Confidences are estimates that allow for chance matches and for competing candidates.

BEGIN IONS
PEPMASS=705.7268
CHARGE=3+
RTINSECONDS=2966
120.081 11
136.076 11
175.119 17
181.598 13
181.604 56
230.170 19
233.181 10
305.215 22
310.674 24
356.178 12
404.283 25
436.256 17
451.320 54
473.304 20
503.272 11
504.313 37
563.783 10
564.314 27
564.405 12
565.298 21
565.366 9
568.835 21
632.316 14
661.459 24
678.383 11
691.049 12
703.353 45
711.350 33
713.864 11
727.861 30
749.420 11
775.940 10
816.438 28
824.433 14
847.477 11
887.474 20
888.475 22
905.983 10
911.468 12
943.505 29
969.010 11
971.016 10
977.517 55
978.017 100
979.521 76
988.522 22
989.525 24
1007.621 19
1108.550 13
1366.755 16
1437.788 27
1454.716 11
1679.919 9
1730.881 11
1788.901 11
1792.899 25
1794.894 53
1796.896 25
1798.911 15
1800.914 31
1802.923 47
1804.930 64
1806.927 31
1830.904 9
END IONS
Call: not identified

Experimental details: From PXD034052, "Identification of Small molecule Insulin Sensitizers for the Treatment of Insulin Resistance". Species: Mus musculus. Recorded for this sample: multiplex: pooled TMTpro-16plex channels of mixed experimental conditions. The digestion used trypsin. Which instrument and fragmentation? Orbitrap Eclipse and HCD.